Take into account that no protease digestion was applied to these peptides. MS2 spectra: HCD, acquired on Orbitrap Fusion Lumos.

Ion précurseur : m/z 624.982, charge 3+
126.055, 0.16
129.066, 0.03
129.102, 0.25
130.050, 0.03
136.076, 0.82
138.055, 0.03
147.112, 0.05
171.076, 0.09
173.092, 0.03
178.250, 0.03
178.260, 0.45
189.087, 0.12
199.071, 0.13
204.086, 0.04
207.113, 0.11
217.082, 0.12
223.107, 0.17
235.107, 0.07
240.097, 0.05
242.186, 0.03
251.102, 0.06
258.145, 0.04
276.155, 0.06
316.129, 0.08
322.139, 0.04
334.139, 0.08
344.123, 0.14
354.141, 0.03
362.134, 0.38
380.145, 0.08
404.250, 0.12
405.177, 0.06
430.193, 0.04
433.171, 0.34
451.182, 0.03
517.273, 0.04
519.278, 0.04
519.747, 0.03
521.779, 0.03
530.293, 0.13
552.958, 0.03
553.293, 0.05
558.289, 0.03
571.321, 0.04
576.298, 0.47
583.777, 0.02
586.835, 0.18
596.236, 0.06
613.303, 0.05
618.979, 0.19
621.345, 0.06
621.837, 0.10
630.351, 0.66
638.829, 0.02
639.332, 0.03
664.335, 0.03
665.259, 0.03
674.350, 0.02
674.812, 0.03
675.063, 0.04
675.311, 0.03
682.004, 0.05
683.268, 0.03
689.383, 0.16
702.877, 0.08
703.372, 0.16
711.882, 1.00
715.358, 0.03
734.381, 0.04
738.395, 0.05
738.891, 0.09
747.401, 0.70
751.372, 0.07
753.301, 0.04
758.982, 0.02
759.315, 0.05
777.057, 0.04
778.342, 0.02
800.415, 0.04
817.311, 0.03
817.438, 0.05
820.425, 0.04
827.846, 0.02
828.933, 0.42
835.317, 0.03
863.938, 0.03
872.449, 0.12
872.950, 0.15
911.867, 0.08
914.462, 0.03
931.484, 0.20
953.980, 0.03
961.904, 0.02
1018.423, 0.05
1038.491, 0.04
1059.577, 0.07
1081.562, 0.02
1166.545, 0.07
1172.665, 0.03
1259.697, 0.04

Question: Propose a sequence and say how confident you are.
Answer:
#1 ESYAYSLKNQIGDKEK (firm)

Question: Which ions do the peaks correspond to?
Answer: y12^2 (711.88) | immonium Y (136.08) | y13^2 (747.40) | y11^2 (630.35) | y5 (576.30) | y14^2 (828.93) | b3-H2O (362.13) | b4-H2O (433.17) | y1-H2O (129.10) | y8 (931.48) | precursor-H2O^3 (618.98) | y10^2 (586.84) | int(SY-CO) (223.11) | y12-NH3^2 (703.37) | y6 (689.38) | y15^2 isotope (872.95) | b2-H2O (199.07) | y9^2 (530.29) | a2 (189.09) | y3 (404.25) | y15^2 (872.45) | b2 (217.08) | int(YA-CO) (207.11) | y11-NH3^2 (621.84) | y13-NH3^2 (738.89) | y12-H2O^2 (702.88) | b3 (380.15) | b10-H2O (1166.55) | int(YA) (235.11) | y9 (1059.58) | int(SY) (251.10) | y2 (276.16) | y11-H2O^2 (621.35) | b5-H2O (596.24) | y13-H2O^2 (738.40) | y1 (147.11) | y14^3 isotope (553.29) | y7 (817.44) | int(GDKE) (430.19) | b9-H2O (1038.49) | y14-NH3^2 (820.43) | y2-H2O (258.15) | y11 (1259.70) | y4 (519.28) | y7-NH3 (800.42) | int(SYA) (322.14) | b4 (451.18) | b6-H2O (683.27) | y10 (1172.67) | y14^3 (552.96) | y8-NH3 (914.46) | y5-H2O (558.29) | y9-NH3^2 (521.78) | b9-H2O^2 (519.75) | int(LK) (242.19) | y15-NH3^2 (863.94) | b10-H2O^2 (583.78)